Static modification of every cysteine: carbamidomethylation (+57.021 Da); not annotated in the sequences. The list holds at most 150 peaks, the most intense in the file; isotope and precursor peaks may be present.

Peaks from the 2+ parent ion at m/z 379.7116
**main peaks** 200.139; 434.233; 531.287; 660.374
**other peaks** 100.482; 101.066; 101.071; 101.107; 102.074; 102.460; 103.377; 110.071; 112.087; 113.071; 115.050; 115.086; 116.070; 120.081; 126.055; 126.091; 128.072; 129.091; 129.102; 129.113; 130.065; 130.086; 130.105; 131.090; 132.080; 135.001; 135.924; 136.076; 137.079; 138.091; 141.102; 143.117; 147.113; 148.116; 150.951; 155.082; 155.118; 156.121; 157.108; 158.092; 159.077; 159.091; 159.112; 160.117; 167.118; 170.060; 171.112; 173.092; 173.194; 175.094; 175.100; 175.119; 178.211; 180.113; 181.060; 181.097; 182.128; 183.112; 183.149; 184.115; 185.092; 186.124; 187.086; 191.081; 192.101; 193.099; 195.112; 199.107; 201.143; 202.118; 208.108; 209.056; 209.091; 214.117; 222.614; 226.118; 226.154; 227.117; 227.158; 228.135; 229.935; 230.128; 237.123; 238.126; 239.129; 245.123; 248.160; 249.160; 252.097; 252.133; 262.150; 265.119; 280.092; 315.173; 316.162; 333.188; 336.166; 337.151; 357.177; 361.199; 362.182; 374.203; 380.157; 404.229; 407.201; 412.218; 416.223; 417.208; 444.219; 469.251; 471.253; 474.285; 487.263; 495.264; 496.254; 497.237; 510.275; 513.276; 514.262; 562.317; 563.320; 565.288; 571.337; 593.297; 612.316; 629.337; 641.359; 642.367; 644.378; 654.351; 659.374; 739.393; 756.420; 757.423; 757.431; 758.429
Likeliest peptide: NLPTASR
Chance of being right: 0.80
Next best: LNPTASR, probability 0.20
Precursor neutral mass: 757.409 Da
Peak identities, assuming the first: 112.09 (immonium R-NH3), 129.11 (immonium R), 155.08 (int(TA-H2O)), 157.11 (y1-H2O), 158.09 (y1-NH3), 159.08 (int(AS)), 171.11 (int(PT-CO)), 173.09 (int(TA)), 175.12 (y1), 181.10 (int(PT-H2O)), 199.11 (int(PT)), 200.14 (a2), 201.14 (a2 isotope), 228.14 (b2), 245.12 (y2-NH3), 262.15 (y2), 315.17 (y3-H2O), 316.16 (y3-NH3), 333.19 (y3), 357.18 (int(PTAS)), 416.22 (y4-H2O), 417.21 (y4-NH3), 434.23 (y4), 513.28 (y5-H2O), 514.26 (y5-NH3), 531.29 (y5), 644.38 (y6)

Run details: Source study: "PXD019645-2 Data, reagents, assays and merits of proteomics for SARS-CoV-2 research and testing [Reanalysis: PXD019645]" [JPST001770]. Proteins were subjected to digestion with trypsin. The mass spectrometer used for acquisition was Orbitrap Fusion Lumos.